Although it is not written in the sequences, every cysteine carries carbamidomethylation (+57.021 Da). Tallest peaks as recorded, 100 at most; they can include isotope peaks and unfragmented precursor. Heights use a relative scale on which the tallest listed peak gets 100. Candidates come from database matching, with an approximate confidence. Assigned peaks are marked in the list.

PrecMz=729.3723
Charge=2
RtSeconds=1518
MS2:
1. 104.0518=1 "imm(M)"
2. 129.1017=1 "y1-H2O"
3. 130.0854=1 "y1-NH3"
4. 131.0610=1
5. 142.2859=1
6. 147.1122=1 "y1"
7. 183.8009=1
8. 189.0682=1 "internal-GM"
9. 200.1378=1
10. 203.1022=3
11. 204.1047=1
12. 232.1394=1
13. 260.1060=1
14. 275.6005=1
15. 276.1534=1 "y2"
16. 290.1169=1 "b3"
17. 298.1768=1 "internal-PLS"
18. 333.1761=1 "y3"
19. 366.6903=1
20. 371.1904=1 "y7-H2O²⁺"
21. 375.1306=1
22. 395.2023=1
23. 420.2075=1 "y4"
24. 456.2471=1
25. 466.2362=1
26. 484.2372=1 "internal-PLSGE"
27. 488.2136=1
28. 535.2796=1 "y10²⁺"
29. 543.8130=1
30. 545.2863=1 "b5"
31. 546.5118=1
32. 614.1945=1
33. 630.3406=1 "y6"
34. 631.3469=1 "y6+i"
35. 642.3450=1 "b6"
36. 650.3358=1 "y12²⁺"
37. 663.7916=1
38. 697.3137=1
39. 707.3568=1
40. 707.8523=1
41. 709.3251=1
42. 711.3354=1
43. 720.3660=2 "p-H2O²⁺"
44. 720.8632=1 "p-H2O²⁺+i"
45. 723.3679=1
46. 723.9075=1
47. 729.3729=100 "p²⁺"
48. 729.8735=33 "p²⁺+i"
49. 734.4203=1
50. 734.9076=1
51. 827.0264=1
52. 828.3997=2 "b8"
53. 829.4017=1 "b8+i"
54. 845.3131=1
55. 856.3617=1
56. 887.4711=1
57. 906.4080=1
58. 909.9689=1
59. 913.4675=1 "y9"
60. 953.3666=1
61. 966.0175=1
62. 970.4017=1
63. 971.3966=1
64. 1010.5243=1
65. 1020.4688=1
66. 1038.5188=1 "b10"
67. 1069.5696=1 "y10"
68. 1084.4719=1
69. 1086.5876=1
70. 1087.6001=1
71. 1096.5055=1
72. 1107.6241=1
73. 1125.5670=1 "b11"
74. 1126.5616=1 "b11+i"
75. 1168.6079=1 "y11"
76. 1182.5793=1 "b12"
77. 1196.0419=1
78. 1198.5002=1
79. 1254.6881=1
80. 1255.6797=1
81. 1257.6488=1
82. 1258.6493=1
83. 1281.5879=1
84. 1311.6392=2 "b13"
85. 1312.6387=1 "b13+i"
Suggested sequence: TGMVRPGEPLSGEK
Conf.: 99%
PTMs: none
Elemental formula: C61H104N18O21S
Monoisotopic mass: 1456.7344 Da
Intensity explained: 89%
Measured neutral mass: 1456.730 Da
Order taken from the database: T1-G2, G7-E8, P9-L10

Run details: Recorded for this sample: run type: standard. Fragmentation: HCD. No biological sample was used; the peptides were synthesised.